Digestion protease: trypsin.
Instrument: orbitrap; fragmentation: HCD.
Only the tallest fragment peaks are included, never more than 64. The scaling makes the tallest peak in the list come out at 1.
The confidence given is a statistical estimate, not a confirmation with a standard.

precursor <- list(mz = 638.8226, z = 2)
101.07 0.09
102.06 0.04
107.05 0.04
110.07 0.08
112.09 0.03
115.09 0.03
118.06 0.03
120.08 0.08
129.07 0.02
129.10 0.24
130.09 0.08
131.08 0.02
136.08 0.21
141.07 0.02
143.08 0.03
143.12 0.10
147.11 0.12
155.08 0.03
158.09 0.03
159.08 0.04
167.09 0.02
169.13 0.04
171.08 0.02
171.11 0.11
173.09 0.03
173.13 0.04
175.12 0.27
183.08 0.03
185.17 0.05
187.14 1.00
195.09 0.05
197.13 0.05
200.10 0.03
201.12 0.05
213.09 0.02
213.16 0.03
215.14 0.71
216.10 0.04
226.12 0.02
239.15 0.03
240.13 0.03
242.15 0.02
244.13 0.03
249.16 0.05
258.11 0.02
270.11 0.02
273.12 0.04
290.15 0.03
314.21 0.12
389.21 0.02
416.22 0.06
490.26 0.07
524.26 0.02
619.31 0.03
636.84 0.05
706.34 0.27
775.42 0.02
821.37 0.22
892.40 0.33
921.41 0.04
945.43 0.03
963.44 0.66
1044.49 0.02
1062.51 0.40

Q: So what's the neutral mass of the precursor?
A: The calculation (m/z − 1.00728) × 2 returns 1275.631 Da.

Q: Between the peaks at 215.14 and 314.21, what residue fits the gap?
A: Observed 99.07, residue mass 99.07, matched to valine (V).

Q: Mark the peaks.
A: 102.06 (immonium E), 112.09 (immonium R-NH3), 115.09 (int(AA-CO)), 143.08 (int(AA)), 143.12 (int(VA-CO)), 158.09 (y_1-NH3), 171.11 (int(VA)), 173.13 (int(TV-CO)), 175.12 (y_1), 185.17 (int(LV-CO)), 187.14 (a_2), 197.13 (b_2-H2O), 201.12 (int(TV)), 213.16 (int(LV)), 215.14 (b_2), 242.15 (int(VAA)), 258.11 (int(AAD)), 273.12 (y_2-NH3), 290.15 (y_2), 314.21 (b_3), 389.21 (y_3), 490.26 (y_4), 619.31 (y_5), 706.34 (y_6), 821.37 (y_7), 892.40 (y_8), 945.43 (y_9-H2O), 963.44 (y_9), 1044.49 (y_10-H2O), 1062.51 (y_10)

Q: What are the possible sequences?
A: TLVAADSETVDR [0.99]

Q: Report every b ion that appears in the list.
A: b2 and b3.